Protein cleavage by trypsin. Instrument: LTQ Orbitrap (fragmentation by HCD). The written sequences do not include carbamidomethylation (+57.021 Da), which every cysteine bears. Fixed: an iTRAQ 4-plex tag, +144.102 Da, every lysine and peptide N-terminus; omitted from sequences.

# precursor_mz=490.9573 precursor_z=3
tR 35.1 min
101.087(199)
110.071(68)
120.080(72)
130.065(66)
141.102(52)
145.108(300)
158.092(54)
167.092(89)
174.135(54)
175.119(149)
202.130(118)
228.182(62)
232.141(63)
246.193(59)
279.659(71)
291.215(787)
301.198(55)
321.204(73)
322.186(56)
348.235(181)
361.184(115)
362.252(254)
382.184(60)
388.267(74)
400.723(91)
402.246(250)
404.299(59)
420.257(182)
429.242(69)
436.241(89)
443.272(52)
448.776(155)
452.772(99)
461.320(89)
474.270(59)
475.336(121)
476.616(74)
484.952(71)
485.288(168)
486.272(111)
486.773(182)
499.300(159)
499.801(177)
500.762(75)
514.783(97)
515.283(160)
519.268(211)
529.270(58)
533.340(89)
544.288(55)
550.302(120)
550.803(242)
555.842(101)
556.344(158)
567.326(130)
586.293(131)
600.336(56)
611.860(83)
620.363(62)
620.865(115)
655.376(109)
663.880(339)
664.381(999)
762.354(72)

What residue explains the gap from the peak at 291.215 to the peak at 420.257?
Difference 129.042, in line with glutamate (E) (residue mass 129.043).

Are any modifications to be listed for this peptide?
No modification to report.

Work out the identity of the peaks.
y1 = 291.215; y2 = 420.257; y3 = 567.326; y5++ = 448.776; y6++ = 499.300; y7++ = 555.842; y8++ = 620.363; b1 = 232.141; b2 = 361.184; b3 = 474.270; b6++ = 452.772; y2-H2O = 402.246; y3-NH3 = 550.302; parent-H2O+++ = 484.952; imm. F = 120.080; intact tag = 145.108; y6++ isotope = 499.801

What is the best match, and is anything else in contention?
SELTGKFEK
Match probability: 99%

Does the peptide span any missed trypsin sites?
1 missed: after K6.